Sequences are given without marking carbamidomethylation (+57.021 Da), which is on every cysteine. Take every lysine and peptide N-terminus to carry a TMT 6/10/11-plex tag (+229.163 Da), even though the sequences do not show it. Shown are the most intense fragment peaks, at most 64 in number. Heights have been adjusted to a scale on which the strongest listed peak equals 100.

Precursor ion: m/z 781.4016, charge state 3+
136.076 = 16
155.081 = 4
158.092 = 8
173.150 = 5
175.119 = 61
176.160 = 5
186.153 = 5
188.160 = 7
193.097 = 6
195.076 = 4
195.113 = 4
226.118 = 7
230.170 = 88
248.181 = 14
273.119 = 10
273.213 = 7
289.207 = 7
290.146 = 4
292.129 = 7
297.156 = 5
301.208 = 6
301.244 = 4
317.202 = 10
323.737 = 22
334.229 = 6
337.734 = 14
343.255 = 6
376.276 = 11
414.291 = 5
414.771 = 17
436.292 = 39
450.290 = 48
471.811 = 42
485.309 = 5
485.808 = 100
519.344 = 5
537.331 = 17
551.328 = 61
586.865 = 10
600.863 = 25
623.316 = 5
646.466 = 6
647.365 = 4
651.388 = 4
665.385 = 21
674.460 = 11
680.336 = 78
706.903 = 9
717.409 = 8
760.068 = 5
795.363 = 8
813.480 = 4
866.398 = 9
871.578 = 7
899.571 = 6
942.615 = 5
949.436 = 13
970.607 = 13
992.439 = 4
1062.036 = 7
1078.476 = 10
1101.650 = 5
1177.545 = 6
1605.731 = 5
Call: SKPGAAMVEM(ox)ADGYAVDR
Match probability: 0.99
Elemental formula: C94[13C]8H166N24[15N]2O32S2 | Theoretical neutral mass: 2341.1812 Da | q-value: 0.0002 | Protein: Heterogeneous nuclear ribonucleoprotein L (Hnrnpl, F1LQ48) | Position in protein: 451-468 | Measured neutral mass: 2341.183 Da
What each peak is: 485.808 is b6++; 230.170 is tag ion; 680.336 is y6; 175.119 is y1; 551.328 is b7++; 450.290 is b5++; 600.863 is b8++; 665.385 is b9++; 414.771 is b4++; 136.076 is imm Y; 337.734 is b2++; 970.607 is b6; 949.436 is y9-CH4SO; 674.460 is b2; 317.202 is b1; 1078.476 is y10-CH4SO; 273.119 is y2-NH3; 866.398 is y8; 158.092 is y1-NH3; 795.363 is y7; 289.207 is a1; 292.129 is int(GYA); 226.118 is int(PGA); 871.578 is a5; 899.571 is b5; 1177.545 is y11-CH4SO; 646.466 is a2; 760.068 is prec-CH4SO+++; 297.156 is int(PGAA); 1101.650 is b7; 623.316 is y5; 942.615 is a6; 155.081 is int(PG); 290.146 is y2; 195.113 is y3++

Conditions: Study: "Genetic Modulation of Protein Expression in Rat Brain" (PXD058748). The sample was obtained from Rattus norvegicus. Experimental condition: material: whole brain. Proteins were subjected to digestion with trypsin. Setup: Orbitrap Fusion, HCD.